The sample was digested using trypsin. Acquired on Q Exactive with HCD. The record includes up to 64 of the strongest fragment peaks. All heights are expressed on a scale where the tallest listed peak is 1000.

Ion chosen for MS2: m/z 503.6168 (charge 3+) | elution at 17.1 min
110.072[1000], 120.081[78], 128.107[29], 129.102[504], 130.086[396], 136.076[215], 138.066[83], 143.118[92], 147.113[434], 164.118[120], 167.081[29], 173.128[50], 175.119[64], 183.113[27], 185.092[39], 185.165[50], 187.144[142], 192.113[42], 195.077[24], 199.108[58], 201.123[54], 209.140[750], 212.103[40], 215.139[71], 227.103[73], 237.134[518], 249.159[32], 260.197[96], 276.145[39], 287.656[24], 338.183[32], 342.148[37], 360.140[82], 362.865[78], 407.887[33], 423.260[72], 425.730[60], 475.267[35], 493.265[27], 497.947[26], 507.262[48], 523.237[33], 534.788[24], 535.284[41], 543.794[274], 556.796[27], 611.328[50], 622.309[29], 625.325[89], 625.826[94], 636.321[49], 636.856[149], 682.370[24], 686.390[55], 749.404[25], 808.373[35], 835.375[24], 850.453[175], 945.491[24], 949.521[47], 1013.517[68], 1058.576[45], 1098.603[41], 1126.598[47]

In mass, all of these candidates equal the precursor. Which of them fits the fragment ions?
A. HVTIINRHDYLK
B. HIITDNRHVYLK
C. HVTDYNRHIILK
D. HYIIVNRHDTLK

Choose A, HVTIINRHDYLK.

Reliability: confident
Peak assignments: 110.07 (imm H), 129.10 (y1-H2O), 130.09 (y1-NH3), 136.08 (imm Y), 147.11 (y1), 173.13 (int VT-CO), 183.11 (int VT-H2O), 187.14 (int TI-CO), 201.12 (int VT), 209.14 (a2), 215.14 (int TI), 237.13 (b2), 260.20 (y2), 338.18 (b3), 423.26 (y3), 523.24 (int NRHD), 534.79 (b9-H2O²⁺), 535.28 (b9-NH3²⁺), 543.79 (b9²⁺), 625.33 (b10²⁺), 625.83 (b10²⁺ 13C), 636.86 (y10²⁺), 686.39 (y11²⁺), 945.49 (y7), 1058.58 (y8)